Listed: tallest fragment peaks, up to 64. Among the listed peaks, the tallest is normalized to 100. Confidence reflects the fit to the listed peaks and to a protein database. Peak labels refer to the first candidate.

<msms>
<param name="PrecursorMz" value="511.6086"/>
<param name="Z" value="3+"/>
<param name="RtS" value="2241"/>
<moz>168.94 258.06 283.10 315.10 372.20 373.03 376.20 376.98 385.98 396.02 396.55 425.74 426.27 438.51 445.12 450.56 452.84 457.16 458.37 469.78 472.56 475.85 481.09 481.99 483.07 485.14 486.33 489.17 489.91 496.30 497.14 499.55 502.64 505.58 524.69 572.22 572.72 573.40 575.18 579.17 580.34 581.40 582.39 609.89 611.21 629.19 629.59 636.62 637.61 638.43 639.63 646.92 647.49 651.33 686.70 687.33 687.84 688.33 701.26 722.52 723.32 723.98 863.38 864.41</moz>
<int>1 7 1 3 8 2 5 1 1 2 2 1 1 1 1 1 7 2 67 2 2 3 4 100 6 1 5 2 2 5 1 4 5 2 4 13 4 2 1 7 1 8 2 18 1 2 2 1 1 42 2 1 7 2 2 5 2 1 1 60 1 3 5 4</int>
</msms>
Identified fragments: 258.06 = y3, 315.10 = y4, 372.20 = y5, 572.22 = y7, 629.19 = y8, 452.84 = b6^2, 524.69 = b8^2, 581.40 = b9^2, 609.89 = b10^2, 638.43 = b11^2, 686.70 = b12^2, 722.52 = b13^2, 373.03 = y5 iso1
Hits:
* [TMT6plex]-HGGFYLGSIGGPAA | 99%
PTMs: a TMT 6/10/11-plex tag on the N-terminus
Precursor error: +3.5 ppm
Share of listed intensity explained: 38%
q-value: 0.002

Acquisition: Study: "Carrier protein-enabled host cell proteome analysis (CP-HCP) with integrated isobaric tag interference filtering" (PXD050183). Origin (species): Escherichia coli. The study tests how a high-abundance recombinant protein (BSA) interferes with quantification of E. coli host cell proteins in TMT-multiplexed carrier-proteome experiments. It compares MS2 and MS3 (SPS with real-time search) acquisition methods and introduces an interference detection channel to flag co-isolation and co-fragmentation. Conditions of this sample: strain: DH5-alpha; material: cell lysate digest; medium: LB broth. Digestion enzyme: trypsin. Spectra were recorded on Orbitrap Fusion using CID fragmentation. The fragment scans are low resolution (about ±0.5 m/z).